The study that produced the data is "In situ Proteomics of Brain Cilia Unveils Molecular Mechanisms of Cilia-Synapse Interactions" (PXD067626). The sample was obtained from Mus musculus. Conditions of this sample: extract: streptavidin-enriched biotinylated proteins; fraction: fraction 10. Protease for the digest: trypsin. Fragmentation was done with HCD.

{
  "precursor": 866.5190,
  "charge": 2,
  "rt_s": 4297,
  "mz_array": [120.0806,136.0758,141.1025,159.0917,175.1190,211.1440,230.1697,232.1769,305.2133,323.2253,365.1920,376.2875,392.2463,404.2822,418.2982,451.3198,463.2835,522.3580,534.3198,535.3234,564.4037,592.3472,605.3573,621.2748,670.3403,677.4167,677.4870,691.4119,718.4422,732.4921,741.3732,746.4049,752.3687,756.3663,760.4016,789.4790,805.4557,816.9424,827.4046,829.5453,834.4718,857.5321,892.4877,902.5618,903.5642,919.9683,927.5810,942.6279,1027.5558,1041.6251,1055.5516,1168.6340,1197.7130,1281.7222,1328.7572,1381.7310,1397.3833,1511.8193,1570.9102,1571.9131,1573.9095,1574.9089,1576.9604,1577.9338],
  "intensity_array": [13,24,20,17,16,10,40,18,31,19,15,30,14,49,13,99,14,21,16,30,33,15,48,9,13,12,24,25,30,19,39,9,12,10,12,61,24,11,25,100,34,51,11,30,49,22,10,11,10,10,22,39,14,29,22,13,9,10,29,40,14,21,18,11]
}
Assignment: [TMTpro]-VMGVNSYILK[TMTpro] 99%
Molecular formula: C67[13C]14H136N14[15N]4O20S
Theoretical neutral mass: 1731.0250 Da
Precursor error: -0.9 ppm
Share of listed intensity explained: 35%
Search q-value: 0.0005
Protein match: Ubiquinol-cytochrome c reductase complex assembly factor 1 (Uqcc1, Q9CWU6)
Position in protein: 185-194
Species: Mus musculus
Observed mass: 1731.023 Da
Fragment annotation:
y1	451.3198
b1	404.2822
b8	1168.6340
y2	564.4037
intact tag	305.2133
b2	535.3234
a1	376.2875
b9	1281.7222
b4	691.4119
y3	677.4870
imm. Y	136.0758
b5	805.4557
y9	1328.7572
b7	1055.5516
b3	592.3472
y8	1197.7130
b6	892.4877
y6	1041.6251
y5	927.5810
a7	1027.5558